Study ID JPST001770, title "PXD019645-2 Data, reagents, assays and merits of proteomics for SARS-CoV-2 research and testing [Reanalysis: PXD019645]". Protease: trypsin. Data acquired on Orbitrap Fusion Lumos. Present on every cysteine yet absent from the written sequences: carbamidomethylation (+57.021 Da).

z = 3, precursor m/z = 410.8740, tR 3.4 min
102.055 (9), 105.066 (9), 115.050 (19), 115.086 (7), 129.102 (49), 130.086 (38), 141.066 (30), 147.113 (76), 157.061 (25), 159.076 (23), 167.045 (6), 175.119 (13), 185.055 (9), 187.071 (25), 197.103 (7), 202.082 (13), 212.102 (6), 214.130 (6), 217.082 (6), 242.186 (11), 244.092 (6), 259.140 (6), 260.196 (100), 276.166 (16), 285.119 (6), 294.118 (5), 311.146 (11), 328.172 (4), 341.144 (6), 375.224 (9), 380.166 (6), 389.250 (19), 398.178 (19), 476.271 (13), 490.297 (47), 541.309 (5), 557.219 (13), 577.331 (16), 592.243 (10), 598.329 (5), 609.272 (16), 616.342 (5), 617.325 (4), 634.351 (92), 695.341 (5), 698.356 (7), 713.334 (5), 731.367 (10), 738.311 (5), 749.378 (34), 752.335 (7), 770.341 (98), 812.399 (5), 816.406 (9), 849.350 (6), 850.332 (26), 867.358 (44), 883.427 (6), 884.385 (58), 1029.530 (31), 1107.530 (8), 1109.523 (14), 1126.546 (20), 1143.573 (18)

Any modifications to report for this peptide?
No modification to report.

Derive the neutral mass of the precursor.
1229.600 Da, which is the difference m/z − 1.00728 multiplied by 3.

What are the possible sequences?
SNGRPNETDIK (near certain)

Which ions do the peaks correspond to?
- Imm-E, 102.055
- y1-H2O, 129.102
- y1-NH3, 130.086
- y1, 147.113
- b2-NH3, 185.055
- b2, 202.082
- y2-H2O, 242.186
- y2, 260.196
- internal-NGR, 328.172
- internal-PNE, 341.144
- y3, 375.224
- b4-NH3, 398.178
- y4, 476.271
- internal-PNETD, 557.219
- b6-NH3, 609.272
- b7-NH3, 738.311
- y7, 816.406
- y9, 1029.530
- y10-NH3, 1126.546
- y10, 1143.573

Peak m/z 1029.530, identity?
For m/z 1029.530, the assignment is y9: the last 9 residues (GRPNETDIK), charge 1+.

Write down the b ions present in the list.
b2.